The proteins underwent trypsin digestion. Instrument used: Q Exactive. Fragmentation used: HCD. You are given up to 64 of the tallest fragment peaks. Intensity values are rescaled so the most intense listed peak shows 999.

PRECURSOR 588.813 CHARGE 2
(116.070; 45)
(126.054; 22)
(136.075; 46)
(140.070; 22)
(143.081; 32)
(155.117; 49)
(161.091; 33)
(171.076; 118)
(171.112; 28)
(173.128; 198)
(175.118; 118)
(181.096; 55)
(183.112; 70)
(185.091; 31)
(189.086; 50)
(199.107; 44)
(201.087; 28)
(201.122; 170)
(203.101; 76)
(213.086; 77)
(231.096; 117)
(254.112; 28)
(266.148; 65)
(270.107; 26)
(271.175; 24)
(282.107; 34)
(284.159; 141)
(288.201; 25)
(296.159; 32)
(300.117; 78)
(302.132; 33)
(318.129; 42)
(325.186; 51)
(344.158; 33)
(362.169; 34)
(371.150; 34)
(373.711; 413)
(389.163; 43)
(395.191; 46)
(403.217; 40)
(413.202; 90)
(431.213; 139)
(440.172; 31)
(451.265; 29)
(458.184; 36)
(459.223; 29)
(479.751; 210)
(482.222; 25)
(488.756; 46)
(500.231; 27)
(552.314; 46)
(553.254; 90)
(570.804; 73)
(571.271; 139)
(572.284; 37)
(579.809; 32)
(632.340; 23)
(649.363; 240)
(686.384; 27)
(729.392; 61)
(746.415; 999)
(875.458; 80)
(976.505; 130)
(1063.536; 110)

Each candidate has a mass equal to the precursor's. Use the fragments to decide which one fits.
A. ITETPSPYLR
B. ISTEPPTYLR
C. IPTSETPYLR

B, namely ISTEPPTYLR. b and y ions that find a matching peak: 4 for A, 14 for B and 6 for C.

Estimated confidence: 99%
Fragment assignments:
immonium Y 136.075
ST-CO internal 161.091
ST-H2O internal 171.076
PT-CO internal 171.112
a2 173.128
y1 175.118
PT-H2O internal 181.096
b2-H2O 183.112
ST internal 189.086
PT internal 199.107
b2 201.122
TE-CO internal 203.101
TE-H2O internal 213.086
TE internal 231.096
y2-NH3 271.175
b3-H2O 284.159
y2 288.201
PPT internal 296.159
STE-H2O internal 300.117
STE internal 318.129
y5^2 325.186
PTY-H2O internal 344.158
PTY internal 362.169
y6^2 373.711
a4 403.217
b4-H2O 413.202
b4 431.213
y3 451.265
PPTY internal 459.223
y8-H2O^2 479.751
y8^2 488.756
y4 552.314
prec-H2O^2 579.809
y5-NH3 632.340
y5 649.363
y6-NH3 729.392
y6 746.415
y7 875.458
y8 976.505
y9 1063.536